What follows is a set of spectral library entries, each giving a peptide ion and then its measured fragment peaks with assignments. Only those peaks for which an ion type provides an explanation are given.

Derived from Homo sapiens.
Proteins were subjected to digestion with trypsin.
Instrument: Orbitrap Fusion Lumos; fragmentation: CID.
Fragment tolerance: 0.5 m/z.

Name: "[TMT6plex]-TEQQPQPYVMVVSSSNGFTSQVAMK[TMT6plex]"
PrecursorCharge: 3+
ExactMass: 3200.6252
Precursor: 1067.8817
mzs: [376.36,507.39,578.45,677.55,716.58,805.62,815.42,859.27,892.63,893.74,941.64,942.65,993.67,994.67,1031.90,1140.70,1155.95,1197.74,1198.76,1300.78,1301.76,1311.84,1313.10,1348.61,1431.83,1530.88,1531.91,1629.94,1630.96]
intensities: [19,27,37,25,48,12,11,13,26,14,30,17,31,15,34,12,13,20,12,24,15,10,100,42,10,17,16,34,36]
label: ["y1","y2","y3","y4","b4 or b10++","y5","b12++","b13++","y6","y6 iso1","b6","b6 iso1","y7","y7 iso1","b17++","y8","b19++","y9","y9 iso1","b9","b9 iso1","y10","b22++","b23++","b10","b11","b11 iso1","b12","b12 iso1"]
Confidence: 99%